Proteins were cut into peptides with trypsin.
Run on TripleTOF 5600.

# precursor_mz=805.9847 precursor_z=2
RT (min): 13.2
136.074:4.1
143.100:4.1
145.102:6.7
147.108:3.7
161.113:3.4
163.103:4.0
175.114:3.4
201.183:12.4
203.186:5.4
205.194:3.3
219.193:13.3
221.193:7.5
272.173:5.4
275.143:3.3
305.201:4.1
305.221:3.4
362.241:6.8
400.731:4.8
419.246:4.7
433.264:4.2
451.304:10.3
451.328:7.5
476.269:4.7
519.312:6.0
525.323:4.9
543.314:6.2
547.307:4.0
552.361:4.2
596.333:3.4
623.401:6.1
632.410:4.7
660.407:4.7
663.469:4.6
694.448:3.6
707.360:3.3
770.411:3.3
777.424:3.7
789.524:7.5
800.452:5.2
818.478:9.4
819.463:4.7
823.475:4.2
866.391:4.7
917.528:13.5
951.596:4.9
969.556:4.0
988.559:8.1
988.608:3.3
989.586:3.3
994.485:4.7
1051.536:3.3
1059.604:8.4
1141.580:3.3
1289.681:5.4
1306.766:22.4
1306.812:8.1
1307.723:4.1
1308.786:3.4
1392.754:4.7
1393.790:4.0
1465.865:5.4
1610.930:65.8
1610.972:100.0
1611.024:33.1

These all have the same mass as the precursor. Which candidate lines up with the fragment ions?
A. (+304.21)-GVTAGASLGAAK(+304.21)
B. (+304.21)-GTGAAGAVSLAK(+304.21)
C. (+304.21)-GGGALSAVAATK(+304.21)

Final answer: C, (+304.21)-GGGALSAVAATK(+304.21). Looking at matched b and y ions, we get 2 for A, 1 for B and 12 for C.

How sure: firm, 99%
Fragment matches: 552.361 (y2 +TK(+304.21)) | 623.401 (y3 +A) | 694.448 (y4 +A) | 951.596 (y7 +SAV) | 362.241 (b1 +(+304.21)-G) | 476.269 (b3 +GG) | 547.307 (b4 +A) | 660.407 (b5 +L) | 818.478 (b7 +SA) | 917.528 (b8 +V) | 988.559 (b9 +A) | 1059.604 (b10 +A) | 800.452 (b7-H2O) | 1610.972 (p)